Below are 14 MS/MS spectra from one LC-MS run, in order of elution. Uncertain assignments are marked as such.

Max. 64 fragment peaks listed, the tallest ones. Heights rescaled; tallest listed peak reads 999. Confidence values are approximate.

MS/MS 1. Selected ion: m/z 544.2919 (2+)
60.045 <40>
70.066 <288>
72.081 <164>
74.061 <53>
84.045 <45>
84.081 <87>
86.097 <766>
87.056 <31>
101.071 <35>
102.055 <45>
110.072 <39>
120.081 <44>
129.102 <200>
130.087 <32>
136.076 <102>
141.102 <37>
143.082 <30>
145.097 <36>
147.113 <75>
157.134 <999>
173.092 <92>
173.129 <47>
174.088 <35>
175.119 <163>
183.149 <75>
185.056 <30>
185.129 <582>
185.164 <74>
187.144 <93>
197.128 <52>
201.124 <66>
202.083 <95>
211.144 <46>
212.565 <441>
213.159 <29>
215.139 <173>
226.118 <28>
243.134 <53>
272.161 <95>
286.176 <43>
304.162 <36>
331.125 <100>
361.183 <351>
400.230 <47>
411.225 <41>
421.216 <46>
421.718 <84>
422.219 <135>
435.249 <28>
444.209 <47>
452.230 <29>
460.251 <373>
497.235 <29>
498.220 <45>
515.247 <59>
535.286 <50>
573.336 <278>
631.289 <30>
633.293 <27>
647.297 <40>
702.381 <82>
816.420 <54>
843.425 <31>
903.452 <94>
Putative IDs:
* ALSNQ(deam)IVGER	0.95
Monoisotopic mass: 1086.5669 Da
Bonds covered: 8 of 9
Taxon: Cryptococcus neoformans
Peak assignments: 175.119 (y1); 304.162 (y2); 361.183 (y3); 460.251 (y4); 573.336 (y5); 702.381 (y6); 816.420 (y7); 903.452 (y8); 452.230 (y8^2+); 185.129 (b2); 272.161 (b3); 515.247 (b5); 497.235 (b5-H2O); 498.220 (b5-NH3); 157.134 (a2); 535.286 (p-H2O^2+); 173.129 (internal LS-CO); 174.088 (internal SN-CO); 185.164 (internal IV-CO); 201.124 (internal LS); 202.083 (internal SN); 213.159 (internal IV); 215.139 (internal Q(deam)I-CO); 243.134 (internal Q(deam)I); 331.125 (internal SNQ(deam)); 444.209 (internal LSNQ(deam)); 60.045 (S immonium); 72.081 (V immonium); 84.045 (E-H2O immonium); 86.097 (L/I immonium); 87.056 (N immonium); 102.055 (E immonium)

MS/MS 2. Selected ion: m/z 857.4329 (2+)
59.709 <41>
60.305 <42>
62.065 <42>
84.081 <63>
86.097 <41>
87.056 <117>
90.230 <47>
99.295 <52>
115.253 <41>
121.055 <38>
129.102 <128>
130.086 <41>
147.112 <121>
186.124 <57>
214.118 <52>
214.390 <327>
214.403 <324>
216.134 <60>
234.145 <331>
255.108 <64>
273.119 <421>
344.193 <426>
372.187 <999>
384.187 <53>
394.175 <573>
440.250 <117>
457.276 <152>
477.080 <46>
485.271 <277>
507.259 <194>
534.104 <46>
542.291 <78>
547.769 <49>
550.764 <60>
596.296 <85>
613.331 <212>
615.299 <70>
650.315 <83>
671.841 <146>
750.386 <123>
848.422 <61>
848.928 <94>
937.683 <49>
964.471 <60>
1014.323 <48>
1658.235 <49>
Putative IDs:
* GTNVIGAHSVQE(me)LC(cam)SK	0.90
Monoisotopic mass: 1712.8516 Da
Bonds covered: 11 of 15
Peak assignments: 147.112 (y1); 234.145 (y2); 394.175 (y3); 507.259 (y4); 650.315 (y5); 964.471 (y8); 615.299 (y11^2+); 671.841 (y12^2+); 273.119 (b3); 372.187 (b4); 485.271 (b5); 542.291 (b6); 613.331 (b7); 750.386 (b8); 129.102 (y1-H2O); 130.086 (y1-NH3); 216.134 (y2-H2O); 255.108 (b3-H2O); 596.296 (b7-NH3); 344.193 (a4); 457.276 (a5); 848.422 (p-H2O^2+); 186.124 (internal NV-CO); 214.118 (internal NV); 84.081 (K-NH3 immonium); 86.097 (L/I immonium); 87.056 (N immonium); 848.928 (p-H2O^2+ isotope)

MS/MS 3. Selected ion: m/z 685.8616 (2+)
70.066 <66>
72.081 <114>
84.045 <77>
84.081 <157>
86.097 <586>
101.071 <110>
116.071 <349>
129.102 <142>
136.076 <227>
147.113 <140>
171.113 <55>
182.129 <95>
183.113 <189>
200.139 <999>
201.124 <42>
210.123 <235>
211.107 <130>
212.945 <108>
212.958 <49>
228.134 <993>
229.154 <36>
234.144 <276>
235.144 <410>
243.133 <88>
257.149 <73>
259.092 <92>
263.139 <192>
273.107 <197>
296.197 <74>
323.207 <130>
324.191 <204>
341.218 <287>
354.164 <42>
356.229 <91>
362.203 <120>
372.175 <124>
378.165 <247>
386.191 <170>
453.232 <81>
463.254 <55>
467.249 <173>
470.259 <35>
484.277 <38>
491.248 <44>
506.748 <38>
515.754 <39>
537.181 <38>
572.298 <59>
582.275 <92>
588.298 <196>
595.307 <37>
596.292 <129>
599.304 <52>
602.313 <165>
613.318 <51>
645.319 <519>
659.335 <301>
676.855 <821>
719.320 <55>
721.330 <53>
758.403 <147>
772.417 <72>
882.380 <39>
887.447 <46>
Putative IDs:
* QVIE(me)ELGPEQSK	0.90
Monoisotopic mass: 1369.7089 Da
Bonds covered: 10 of 11
Taxon: Cryptococcus neoformans
Peak assignments: 147.113 (y1); 234.144 (y2); 362.203 (y3); 491.248 (y4); 588.298 (y5); 645.319 (y6); 758.403 (y7); 887.447 (y8); 515.754 (y9^2+); 572.298 (y10^2+); 228.134 (b2); 341.218 (b3); 484.277 (b4); 613.318 (b5); 129.102 (y1-H2O); 506.748 (y9-H2O^2+); 210.123 (b2-H2O); 211.107 (b2-NH3); 323.207 (b3-H2O); 324.191 (b3-NH3); 467.249 (b4-NH3); 595.307 (b5-H2O); 596.292 (b5-NH3); 101.071 (a1); 200.139 (a2); 676.855 (p-H2O^2+); 171.113 (internal LG); 229.154 (internal IE(me)-CO); 243.133 (internal EL); 257.149 (internal IE(me)); 273.107 (internal E(me)E); 386.191 (internal IE(me)E); 70.066 (P immonium); 72.081 (V immonium); 84.045 (E-H2O immonium); 84.081 (K-NH3 immonium); 86.097 (L/I immonium)

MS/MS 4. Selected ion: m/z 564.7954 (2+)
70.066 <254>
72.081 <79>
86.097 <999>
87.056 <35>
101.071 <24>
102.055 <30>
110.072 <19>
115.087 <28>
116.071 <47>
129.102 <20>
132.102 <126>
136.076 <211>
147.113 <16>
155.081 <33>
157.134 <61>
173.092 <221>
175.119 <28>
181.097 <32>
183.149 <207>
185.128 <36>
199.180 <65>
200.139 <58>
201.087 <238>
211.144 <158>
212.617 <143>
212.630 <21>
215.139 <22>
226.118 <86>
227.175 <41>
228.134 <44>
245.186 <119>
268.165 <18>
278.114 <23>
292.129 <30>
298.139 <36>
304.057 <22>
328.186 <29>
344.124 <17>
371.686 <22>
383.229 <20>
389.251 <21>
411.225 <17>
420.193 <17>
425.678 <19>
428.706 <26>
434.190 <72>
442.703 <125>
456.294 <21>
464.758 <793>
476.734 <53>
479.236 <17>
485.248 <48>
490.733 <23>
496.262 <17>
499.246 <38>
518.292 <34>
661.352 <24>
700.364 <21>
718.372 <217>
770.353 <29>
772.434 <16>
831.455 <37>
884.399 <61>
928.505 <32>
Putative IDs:
* AEPLGE(me)ELTR	0.85
Monoisotopic mass: 1127.5823 Da
Bonds covered: 7 of 9
Taxon: Cryptococcus neoformans
Peak assignments: 175.119 (y1); 389.251 (y3); 518.292 (y4); 661.352 (y5); 718.372 (y6); 831.455 (y7); 928.505 (y8); 464.758 (y8^2+); 201.087 (b2); 298.139 (b3); 411.225 (b4); 700.364 (y6-H2O); 173.092 (a2); 383.229 (a4); 183.149 (internal PL-CO); 211.144 (internal PL); 215.139 (internal LT); 268.165 (internal PLG); 70.066 (P immonium); 86.097 (L/I immonium); 102.055 (E immonium)

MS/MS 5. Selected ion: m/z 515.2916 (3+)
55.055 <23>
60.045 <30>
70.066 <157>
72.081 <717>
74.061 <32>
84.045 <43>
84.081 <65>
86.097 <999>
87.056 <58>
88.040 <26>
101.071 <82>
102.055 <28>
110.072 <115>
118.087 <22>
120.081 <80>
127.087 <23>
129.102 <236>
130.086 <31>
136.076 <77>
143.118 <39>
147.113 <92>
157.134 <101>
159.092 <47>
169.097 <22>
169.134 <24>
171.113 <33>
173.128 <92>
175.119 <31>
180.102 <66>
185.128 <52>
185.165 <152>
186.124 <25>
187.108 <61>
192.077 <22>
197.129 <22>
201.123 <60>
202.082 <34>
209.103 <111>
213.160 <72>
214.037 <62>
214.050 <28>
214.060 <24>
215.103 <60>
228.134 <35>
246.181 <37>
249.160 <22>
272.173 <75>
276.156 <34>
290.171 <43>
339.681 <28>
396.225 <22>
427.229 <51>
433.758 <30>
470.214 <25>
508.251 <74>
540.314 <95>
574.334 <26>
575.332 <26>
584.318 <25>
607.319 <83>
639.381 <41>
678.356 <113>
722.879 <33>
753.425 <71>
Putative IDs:
* AHGEIVALNVIHE(me)K	0.90
Monoisotopic mass: 1542.8518 Da
Bonds covered: 10 of 13
Taxon: Cryptococcus neoformans
Peak assignments: 147.113 (y1); 74.061 (y1^2+); 290.171 (y2); 427.229 (y3); 540.314 (y4); 639.381 (y5); 753.425 (y6); 433.758 (y7^2+); 209.103 (b2); 508.251 (b5); 607.319 (b6); 678.356 (b7); 339.681 (b7^2+); 396.225 (b8^2+); 129.102 (y1-H2O); 130.086 (y1-NH3); 143.118 (internal VA-CO); 157.134 (internal AL-CO); 171.113 (internal VA); 185.128 (internal AL); 185.165 (internal IV-CO); 213.160 (internal IV); 228.134 (internal LN); 72.081 (V immonium); 84.045 (E-H2O immonium); 84.081 (K-NH3 immonium); 86.097 (L/I immonium); 87.056 (N immonium); 102.055 (E immonium); 110.072 (H immonium)

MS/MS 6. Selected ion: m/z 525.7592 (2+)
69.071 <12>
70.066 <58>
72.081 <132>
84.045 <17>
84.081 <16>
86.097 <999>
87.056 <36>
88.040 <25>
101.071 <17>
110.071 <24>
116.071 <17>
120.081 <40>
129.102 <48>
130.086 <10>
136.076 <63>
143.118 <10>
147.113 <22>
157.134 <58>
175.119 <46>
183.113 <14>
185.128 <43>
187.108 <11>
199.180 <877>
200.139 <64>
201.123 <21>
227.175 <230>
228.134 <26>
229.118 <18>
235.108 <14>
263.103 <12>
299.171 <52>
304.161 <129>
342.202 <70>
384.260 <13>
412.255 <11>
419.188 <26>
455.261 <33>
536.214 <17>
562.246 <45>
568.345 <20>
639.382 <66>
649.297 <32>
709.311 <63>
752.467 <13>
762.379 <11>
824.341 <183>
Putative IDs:
* LIDFE(me)DER	0.90
Monoisotopic mass: 1049.5029 Da
Bonds covered: 6 of 7
Taxon: Cryptococcus neoformans
Peak assignments: 175.119 (y1); 304.161 (y2); 419.188 (y3); 562.246 (y4); 709.311 (y5); 824.341 (y6); 227.175 (b2); 342.202 (b3); 199.180 (a2); 201.123 (internal ID-CO); 229.118 (internal ID); 235.108 (internal DF-CO); 263.103 (internal DF); 84.045 (E-H2O immonium); 86.097 (L/I immonium); 88.040 (D immonium); 120.081 (F immonium)

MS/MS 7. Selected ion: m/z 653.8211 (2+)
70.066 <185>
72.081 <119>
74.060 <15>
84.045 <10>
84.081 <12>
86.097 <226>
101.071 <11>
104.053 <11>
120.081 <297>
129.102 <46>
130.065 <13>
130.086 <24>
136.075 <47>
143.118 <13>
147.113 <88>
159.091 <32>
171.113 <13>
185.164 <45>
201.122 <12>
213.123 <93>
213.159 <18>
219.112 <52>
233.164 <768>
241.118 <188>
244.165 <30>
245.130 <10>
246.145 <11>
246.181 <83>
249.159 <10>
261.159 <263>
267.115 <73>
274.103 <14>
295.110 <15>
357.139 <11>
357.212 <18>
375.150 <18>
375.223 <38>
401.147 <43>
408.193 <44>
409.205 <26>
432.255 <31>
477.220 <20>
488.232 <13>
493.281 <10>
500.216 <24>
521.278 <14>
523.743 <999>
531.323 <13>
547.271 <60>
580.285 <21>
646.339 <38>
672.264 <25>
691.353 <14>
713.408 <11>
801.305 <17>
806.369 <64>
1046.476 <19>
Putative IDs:
* FLPE(me)C(cam)VGDEVK	0.90
Monoisotopic mass: 1305.6275 Da
Bonds covered: 8 of 10
Taxon: Cryptococcus neoformans
Peak assignments: 147.113 (y1); 246.181 (y2); 375.223 (y3); 547.271 (y5); 646.339 (y6); 806.369 (y7); 1046.476 (y9); 523.743 (y9^2+); 580.285 (y10^2+); 261.159 (b2); 129.102 (y1-H2O); 130.086 (y1-NH3); 357.212 (y3-H2O); 233.164 (a2); 213.123 (internal PE(me)-CO); 241.118 (internal PE(me)); 401.147 (internal PE(me)C(cam)); 500.216 (internal PE(me)C(cam)V); 672.264 (internal PE(me)C(cam)VGD); 70.066 (P immonium); 72.081 (V immonium); 84.045 (E-H2O immonium); 84.081 (K-NH3 immonium); 86.097 (L/I immonium); 120.081 (F immonium)

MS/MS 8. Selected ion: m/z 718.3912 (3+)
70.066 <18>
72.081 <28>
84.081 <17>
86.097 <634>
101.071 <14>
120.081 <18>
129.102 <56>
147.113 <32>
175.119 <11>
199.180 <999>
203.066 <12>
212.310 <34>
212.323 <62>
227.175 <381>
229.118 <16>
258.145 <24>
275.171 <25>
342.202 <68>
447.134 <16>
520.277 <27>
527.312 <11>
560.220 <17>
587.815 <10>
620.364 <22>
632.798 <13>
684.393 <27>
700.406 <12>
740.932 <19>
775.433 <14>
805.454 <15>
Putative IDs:
* LIN(deam)SDEIQSVVRPAGQAVQK	0.90
Monoisotopic mass: 2152.1488 Da
Bonds covered: 9 of 19
Taxon: Cryptococcus neoformans
Peak assignments: 147.113 (y1); 275.171 (y2); 527.312 (y10^2+); 620.364 (y12^2+); 684.393 (y13^2+); 740.932 (y14^2+); 805.454 (y15^2+); 227.175 (b2); 342.202 (b3); 129.102 (y1-H2O); 258.145 (y2-NH3); 199.180 (a2); 203.066 (internal N(deam)S); 229.118 (internal IN(deam)); 447.134 (internal N(deam)SDE); 70.066 (P immonium); 72.081 (V immonium); 84.081 (K-NH3 immonium); 86.097 (L/I immonium); 101.071 (Q immonium)

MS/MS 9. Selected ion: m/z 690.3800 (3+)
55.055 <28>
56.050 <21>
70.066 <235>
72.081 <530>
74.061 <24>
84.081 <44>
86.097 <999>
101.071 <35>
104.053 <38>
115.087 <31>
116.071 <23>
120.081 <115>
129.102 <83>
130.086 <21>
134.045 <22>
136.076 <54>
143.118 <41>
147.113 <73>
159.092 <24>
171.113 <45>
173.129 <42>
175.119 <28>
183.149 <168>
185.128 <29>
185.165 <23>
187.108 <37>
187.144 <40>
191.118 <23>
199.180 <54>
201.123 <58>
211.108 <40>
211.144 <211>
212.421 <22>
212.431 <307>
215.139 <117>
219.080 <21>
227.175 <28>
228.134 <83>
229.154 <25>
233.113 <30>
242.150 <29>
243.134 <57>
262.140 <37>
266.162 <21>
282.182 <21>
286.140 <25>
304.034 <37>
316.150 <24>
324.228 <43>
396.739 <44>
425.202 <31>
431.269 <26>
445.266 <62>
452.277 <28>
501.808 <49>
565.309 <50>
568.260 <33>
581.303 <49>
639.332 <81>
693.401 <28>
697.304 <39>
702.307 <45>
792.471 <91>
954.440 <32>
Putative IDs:
* KHNVTIVPLLGSLEE(me)YDK	0.85
Monoisotopic mass: 2068.1205 Da
Bonds covered: 11 of 17
Taxon: Cryptococcus neoformans
Peak assignments: 147.113 (y1); 74.061 (y1^2+); 262.140 (y2); 425.202 (y3); 568.260 (y4); 697.304 (y5); 954.440 (y8); 639.332 (y11^2+); 266.162 (b2); 693.401 (b6); 792.471 (b7); 396.739 (b7^2+); 445.266 (b8^2+); 501.808 (b9^2+); 129.102 (y1-H2O); 130.086 (y1-NH3); 143.118 (internal LG-CO); 171.113 (internal LG); 173.129 (internal VT-CO); 183.149 (internal PL-CO); 187.144 (internal TI-CO); 199.180 (internal LL-CO); 201.123 (internal VT); 211.144 (internal PL); 215.139 (internal TI); 227.175 (internal LL); 243.134 (internal LE); 324.228 (internal PLL); 70.066 (P immonium); 72.081 (V immonium); 84.081 (K-NH3 immonium); 86.097 (L/I immonium); 136.076 (Y immonium)

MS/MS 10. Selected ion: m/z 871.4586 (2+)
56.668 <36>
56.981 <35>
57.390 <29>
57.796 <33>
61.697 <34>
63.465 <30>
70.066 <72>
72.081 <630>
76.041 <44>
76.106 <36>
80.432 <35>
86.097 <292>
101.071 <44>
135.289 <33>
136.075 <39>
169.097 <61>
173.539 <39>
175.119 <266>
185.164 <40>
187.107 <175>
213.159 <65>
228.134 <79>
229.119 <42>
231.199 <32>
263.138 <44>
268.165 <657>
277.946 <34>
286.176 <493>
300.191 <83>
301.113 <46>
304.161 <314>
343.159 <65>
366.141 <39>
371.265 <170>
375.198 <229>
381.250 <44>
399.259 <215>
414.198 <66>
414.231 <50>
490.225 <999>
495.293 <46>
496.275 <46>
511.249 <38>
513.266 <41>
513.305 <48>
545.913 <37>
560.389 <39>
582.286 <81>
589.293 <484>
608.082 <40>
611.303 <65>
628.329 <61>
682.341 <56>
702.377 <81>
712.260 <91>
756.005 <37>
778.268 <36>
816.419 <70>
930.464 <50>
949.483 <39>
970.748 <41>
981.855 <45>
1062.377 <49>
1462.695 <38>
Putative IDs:
* VSVLNDALNNIVN(deam)AER	0.99
Monoisotopic mass: 1740.9006 Da
Bonds covered: 13 of 15
Taxon: Cryptococcus neoformans
Peak assignments: 175.119 (y1); 304.161 (y2); 375.198 (y3); 490.225 (y4); 589.293 (y5); 702.377 (y6); 816.419 (y7); 930.464 (y8); 187.107 (b2); 286.176 (b3); 399.259 (b4); 513.305 (b5); 628.329 (b6); 513.266 (y9-H2O^2+); 169.097 (b2-H2O); 268.165 (b3-H2O); 381.250 (b4-H2O); 495.293 (b5-H2O); 496.275 (b5-NH3); 611.303 (b6-NH3); 682.341 (b7-NH3); 371.265 (a4); 185.164 (internal VL-CO); 213.159 (internal VL); 228.134 (internal LN); 300.191 (internal SVL); 301.113 (internal NDA); 343.159 (internal LND); 414.198 (internal LNDA); 414.231 (internal SVLN); 72.081 (V immonium); 86.097 (L/I immonium)

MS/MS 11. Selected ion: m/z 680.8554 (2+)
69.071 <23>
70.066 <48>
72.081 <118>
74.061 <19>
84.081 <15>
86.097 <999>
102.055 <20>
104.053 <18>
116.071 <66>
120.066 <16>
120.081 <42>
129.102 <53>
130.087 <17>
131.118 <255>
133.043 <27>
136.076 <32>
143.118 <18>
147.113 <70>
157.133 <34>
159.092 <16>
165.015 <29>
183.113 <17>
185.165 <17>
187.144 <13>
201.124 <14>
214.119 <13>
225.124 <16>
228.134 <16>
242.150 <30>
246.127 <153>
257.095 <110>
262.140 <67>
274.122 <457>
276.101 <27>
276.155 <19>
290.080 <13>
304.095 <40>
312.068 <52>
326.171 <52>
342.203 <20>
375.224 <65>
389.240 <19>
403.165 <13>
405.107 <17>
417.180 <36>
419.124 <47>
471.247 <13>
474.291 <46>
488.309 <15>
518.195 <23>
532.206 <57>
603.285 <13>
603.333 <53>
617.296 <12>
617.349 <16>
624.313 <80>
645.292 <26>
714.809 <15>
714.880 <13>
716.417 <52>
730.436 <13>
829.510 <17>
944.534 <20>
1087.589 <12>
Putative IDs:
* IC(cam)E(me)DILEVLDK	0.90
Monoisotopic mass: 1359.6956 Da
Bonds covered: 10 of 10
Taxon: Cryptococcus neoformans
Peak assignments: 147.113 (y1); 262.140 (y2); 375.224 (y3); 474.291 (y4); 603.333 (y5); 716.417 (y6); 829.510 (y7); 944.534 (y8); 1087.589 (y9); 624.313 (y10^2+); 274.122 (b2); 417.180 (b3); 532.206 (b4); 645.292 (b5); 129.102 (y1-H2O); 130.087 (y1-NH3); 246.127 (a2); 617.296 (a5); 276.101 (internal C(cam)E(me)-CO); 304.095 (internal C(cam)E(me)); 342.203 (internal DIL); 419.124 (internal C(cam)E(me)D); 471.247 (internal DILE); 72.081 (V immonium); 84.081 (K-NH3 immonium); 86.097 (L/I immonium); 102.055 (E immonium); 133.043 (C(cam) immonium)

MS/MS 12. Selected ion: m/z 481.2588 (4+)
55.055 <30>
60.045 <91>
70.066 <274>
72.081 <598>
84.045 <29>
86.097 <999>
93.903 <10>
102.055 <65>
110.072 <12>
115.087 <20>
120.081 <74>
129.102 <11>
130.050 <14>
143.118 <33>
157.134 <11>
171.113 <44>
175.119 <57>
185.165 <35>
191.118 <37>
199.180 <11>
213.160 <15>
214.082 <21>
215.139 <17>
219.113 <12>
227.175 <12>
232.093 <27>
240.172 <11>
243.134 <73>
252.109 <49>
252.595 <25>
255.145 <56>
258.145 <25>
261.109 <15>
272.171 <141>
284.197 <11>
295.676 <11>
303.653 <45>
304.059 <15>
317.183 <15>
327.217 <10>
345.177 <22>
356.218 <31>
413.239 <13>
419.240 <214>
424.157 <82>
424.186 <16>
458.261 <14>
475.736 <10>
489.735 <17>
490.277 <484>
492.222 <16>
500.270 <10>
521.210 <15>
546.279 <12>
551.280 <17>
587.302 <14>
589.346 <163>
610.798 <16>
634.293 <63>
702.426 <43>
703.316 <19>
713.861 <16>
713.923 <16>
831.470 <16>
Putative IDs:
* NHN(deam)GPLSSGLLELVAFPR	0.95
Monoisotopic mass: 1921.0058 Da
Bonds covered: 12 of 17
Taxon: Cryptococcus neoformans
Peak assignments: 175.119 (y1); 272.171 (y2); 419.240 (y3); 490.277 (y4); 589.346 (y5); 702.426 (y6); 831.470 (y7); 252.109 (b2); 424.157 (b4); 521.210 (b5); 261.109 (b5^2+); 634.293 (b6); 489.735 (b10^2+); 546.279 (b11^2+); 610.798 (b12^2+); 255.145 (y2-NH3); 252.595 (b5-NH3^2+); 703.316 (b7-H2O); 424.186 (b9-H2O^2+); 143.118 (internal GL-CO); 171.113 (internal GL); 185.165 (internal LV-CO); 191.118 (internal AF-CO); 199.180 (internal LL-CO); 213.160 (internal LV); 214.082 (internal SSG-H2O); 215.139 (internal LE-CO); 219.113 (internal AF); 227.175 (internal LL); 232.093 (internal SSG); 243.134 (internal LE); 258.145 (internal SGL); 284.197 (internal GLL); 345.177 (internal LSSG); 356.218 (internal LLE); 413.239 (internal GLLE); 60.045 (S immonium); 70.066 (P immonium); 72.081 (V immonium); 84.045 (E-H2O immonium); 86.097 (L/I immonium); 102.055 (E immonium); 110.072 (H immonium); 120.081 (F immonium)

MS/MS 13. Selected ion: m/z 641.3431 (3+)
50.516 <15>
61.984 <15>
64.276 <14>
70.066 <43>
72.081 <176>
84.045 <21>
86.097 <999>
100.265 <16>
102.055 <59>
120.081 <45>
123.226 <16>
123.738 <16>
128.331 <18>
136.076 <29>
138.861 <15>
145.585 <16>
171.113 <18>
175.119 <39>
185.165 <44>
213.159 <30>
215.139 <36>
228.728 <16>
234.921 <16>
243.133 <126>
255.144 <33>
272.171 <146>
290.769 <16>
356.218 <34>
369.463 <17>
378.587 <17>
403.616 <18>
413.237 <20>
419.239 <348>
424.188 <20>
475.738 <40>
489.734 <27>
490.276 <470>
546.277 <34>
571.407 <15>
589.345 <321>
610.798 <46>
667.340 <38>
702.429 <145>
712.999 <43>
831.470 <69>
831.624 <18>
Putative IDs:
* NHN(deam)GPLSSGLLELVAFPR	0.60
* N(deam)HNGPLSSGLLELVAFPR	0.25
Taxon: Cryptococcus neoformans
Peak assignments (top candidate): 175.119 (y1); 272.171 (y2); 419.239 (y3); 490.276 (y4); 589.345 (y5); 702.429 (y6); 831.470 (y7); 489.734 (b10^2+); 546.277 (b11^2+); 610.798 (b12^2+); 667.340 (b13^2+); 255.144 (y2-NH3); 424.188 (b9-H2O^2+); 171.113 (internal GL); 185.165 (internal LV-CO); 213.159 (internal LV); 215.139 (internal LE-CO); 243.133 (internal LE); 356.218 (internal LLE); 413.237 (internal GLLE); 70.066 (P immonium); 72.081 (V immonium); 84.045 (E-H2O immonium); 86.097 (L/I immonium); 102.055 (E immonium); 120.081 (F immonium)

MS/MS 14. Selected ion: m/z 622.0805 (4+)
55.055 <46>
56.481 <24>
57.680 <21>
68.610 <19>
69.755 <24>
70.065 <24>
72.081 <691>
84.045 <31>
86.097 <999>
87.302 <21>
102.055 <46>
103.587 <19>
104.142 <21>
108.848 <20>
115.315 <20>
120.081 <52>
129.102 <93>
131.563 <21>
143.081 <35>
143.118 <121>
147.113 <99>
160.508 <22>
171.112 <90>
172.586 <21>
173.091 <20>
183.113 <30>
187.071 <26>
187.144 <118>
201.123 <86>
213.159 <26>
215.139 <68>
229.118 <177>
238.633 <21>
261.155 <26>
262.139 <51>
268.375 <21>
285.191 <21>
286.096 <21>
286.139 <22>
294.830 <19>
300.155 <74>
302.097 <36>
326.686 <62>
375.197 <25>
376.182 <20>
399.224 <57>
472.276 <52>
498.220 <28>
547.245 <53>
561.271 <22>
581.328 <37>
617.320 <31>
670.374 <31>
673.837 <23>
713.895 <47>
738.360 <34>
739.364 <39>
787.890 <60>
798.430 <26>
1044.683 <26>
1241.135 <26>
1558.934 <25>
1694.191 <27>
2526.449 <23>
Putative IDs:
* LDAVVTAAGIVENFVAHE(me)YPIDK	0.75
Peak assignments: 147.113 (y1); 262.139 (y2); 472.276 (y4); 673.837 (y11^2+); 738.360 (y12^2+); 787.890 (y13^2+); 229.118 (b2); 300.155 (b3); 399.224 (b4); 670.374 (b7); 798.430 (b9); 129.102 (y1-H2O); 581.328 (b6-H2O); 201.123 (a2); 143.081 (internal AA); 143.118 (internal AV-CO); 171.112 (internal AV); 173.091 (internal TA); 187.071 (internal DA); 213.159 (internal IV); 286.139 (internal DAV); 70.065 (P immonium); 72.081 (V immonium); 84.045 (E-H2O immonium); 86.097 (L/I immonium); 102.055 (E immonium); 120.081 (F immonium)

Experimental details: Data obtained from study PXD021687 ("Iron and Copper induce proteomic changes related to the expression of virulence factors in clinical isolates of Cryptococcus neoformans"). This sample is of Cryptococcus neoformans VNI origin. Conditions of this sample: strain: clinical isolate 2807 (VNI); material: cytoplasmic protein extract of yeast cells; medium: minimal medium. For digestion, trypsin was used. Instrument | Q Exactive HF.